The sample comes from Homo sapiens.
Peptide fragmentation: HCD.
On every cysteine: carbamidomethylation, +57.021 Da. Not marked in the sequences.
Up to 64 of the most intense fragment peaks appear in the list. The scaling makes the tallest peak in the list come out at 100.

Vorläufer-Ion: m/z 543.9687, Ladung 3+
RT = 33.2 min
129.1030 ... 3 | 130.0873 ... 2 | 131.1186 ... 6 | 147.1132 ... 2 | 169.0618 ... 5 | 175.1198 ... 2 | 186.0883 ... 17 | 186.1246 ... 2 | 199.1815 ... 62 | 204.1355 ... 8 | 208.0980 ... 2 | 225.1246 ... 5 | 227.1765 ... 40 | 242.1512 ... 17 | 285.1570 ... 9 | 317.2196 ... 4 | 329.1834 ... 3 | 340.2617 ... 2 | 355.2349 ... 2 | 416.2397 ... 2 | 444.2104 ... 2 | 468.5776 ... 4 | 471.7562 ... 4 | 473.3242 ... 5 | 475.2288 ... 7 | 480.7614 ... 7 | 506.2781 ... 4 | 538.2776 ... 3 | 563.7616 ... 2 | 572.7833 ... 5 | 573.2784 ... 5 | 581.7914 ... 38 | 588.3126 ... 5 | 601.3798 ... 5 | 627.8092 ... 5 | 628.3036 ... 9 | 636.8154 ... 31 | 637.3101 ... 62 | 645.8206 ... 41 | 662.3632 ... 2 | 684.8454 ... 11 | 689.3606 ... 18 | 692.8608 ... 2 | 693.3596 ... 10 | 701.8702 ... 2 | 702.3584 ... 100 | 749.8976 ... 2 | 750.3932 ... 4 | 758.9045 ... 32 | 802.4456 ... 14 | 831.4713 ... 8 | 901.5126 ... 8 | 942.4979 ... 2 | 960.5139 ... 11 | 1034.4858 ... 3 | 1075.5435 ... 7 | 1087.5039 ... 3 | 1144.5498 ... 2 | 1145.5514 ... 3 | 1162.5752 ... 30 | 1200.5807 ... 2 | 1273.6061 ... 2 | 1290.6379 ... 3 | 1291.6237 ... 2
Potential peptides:
* ILIQSDEETQRAKV (0.99)
Formula: C69H120N20O25
Monoisotopic mass: 1628.8733 Da
Share of listed intensity explained: 78%
Bonds covered: 11 of 13
Protein: Uracil phosphoribosyltransferase homolog (UPRT, Q96BW1)
Position in protein: 207-220
Fragment annotation:
y(12)++ 702.3584
a(2) 199.1815
y(11)-NH3++ 637.3101
y(11)++ 645.8206
b(2) 227.1765
y(10)++ 581.7914
y(13)++ 758.9045
y(11)-H2O++ 636.8154
y(10) 1162.5752
internal-IQ 242.1512
y(8) 960.5139
y(12)-H2O++ 693.3596
y(7) 831.4713
y(8)++ 480.7614
y(9) 1075.5435
y(5) 601.3798
y(4) 473.3242
y(10)-NH3++ 573.2784
y(10)-H2O++ 572.7833
y(8)-H2O++ 471.7562
y(12)+++ 468.5776
y(3) 317.2196
y(13)-NH3++ 750.3932
y(9)++ 538.2776
y(10)-NH3 1145.5514
y(11) 1290.6379
internal-IQS 329.1834
y(7)++ 416.2397
b(3) 340.2617
internal-LIQ 355.2349
b(12)++ 692.8608
y(8)-H2O 942.4979
y(11)-NH3 1273.6061
y(13)-H2O++ 749.8976
internal-IQSD 444.2104